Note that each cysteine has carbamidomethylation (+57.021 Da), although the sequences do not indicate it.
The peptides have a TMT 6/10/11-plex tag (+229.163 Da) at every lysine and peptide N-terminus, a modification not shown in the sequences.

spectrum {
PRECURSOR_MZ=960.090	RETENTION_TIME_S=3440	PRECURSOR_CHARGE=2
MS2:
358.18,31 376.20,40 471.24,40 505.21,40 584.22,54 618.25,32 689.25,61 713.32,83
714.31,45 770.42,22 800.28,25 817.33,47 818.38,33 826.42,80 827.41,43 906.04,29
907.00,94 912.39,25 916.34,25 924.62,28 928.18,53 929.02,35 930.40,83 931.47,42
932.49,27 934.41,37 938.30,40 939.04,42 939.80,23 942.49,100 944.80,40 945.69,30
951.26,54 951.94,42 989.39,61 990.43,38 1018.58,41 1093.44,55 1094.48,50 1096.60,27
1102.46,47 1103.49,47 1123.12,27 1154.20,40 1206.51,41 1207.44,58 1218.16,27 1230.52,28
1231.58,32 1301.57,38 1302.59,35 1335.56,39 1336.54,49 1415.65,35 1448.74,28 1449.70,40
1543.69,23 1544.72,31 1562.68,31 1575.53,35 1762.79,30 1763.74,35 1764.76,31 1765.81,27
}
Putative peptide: QLLQ(deam)LYLQALEK
Certainty: very high
Modified residues: deamidation on Q4
Formula: C84[13C]8H153N17[15N]2O24
Calculated monoisotopic mass: 1918.1545 Da
Explained intensity: 47%
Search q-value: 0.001
Species: Homo sapiens
Observed mass: 1918.165 Da
Residues whose order the peaks leave open: Q1-L2
Peak annotations:
b1 or y1-H2O: 358.18
y1: 376.20
b2: 471.24
y2: 505.21
b3: 584.22
y3: 618.25
y4: 689.25
b4: 713.32
b4 isotope: 714.31
y5-NH3: 800.28
y5: 817.33
b5: 826.42
b5 isotope: 827.41
y6-H2O: 912.39
y6: 930.40
y6 isotope: 931.47
prec-H2O(2+): 951.26
b6: 989.39
b6 isotope: 990.43
y7: 1093.44
b7: 1102.46
y8: 1206.51
b8: 1230.52
b9: 1301.57
b9 isotope: 1302.59
y9: 1335.56
y10: 1448.74
b11: 1543.69

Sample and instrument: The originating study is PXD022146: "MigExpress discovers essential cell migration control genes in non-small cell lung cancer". Species of origin: Homo sapiens. Urea lysis, in-solution tryptic digestion, SepPAK cleanup, TMT10plex labelling, trimodal mixed-mode fractionation into 32 fractions; DDA multi-notch MS3 on Orbitrap Fusion Lumos, 1 h gradient per fraction. Experimental condition: material: cultured cells (cell lysate); medium: RPMI with 10% FBS. The digest was prepared with trypsin. Peptides were fragmented with CID and the spectra were recorded on Orbitrap Fusion Lumos. Fragment tolerance: 0.5 m/z.